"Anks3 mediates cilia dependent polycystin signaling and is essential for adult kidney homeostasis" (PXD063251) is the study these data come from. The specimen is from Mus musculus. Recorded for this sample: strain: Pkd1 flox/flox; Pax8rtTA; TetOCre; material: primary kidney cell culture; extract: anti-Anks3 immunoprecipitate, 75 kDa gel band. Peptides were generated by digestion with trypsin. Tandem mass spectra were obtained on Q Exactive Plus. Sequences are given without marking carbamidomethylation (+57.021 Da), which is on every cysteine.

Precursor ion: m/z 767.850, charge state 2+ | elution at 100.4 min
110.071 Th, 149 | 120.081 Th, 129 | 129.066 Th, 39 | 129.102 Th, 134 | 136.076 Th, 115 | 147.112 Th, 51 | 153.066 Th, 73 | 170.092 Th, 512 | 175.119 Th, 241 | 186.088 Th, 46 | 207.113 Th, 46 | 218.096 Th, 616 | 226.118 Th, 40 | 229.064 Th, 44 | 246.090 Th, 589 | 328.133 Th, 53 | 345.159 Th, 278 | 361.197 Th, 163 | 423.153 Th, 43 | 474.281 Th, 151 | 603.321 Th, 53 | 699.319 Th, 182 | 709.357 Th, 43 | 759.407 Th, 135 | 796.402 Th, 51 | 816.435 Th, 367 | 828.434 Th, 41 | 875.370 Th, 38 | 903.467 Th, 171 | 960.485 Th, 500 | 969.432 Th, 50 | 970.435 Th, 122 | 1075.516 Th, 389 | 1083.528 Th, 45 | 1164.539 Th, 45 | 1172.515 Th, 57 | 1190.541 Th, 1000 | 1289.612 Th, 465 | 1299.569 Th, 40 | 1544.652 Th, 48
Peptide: NMVDDGSGGVEIWR
ID confidence: 0.99
Other contenders: none
Modifications: none
Monoisotopic mass: 1533.6882 Da
Explained intensity: 71%
Bond coverage: 11 of 13
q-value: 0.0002
Protein match: Scinderin (Scin, Q60604)
Precursor neutral mass: 1533.685 Da
Residues the ladder does not order: N1-M2, G9-V10
Labelled peaks:
- 175.119: y1
- 218.096: a2
- 229.064: b2-NH3
- 246.090: b2
- 328.133: b3-NH3
- 345.159: b3
- 361.197: y2
- 474.281: y3
- 603.321: y4
- 759.407: y6
- 816.435: y7
- 903.467: y8
- 960.485: y9
- 1075.516: y10
- 1190.541: y11
- 1289.612: y12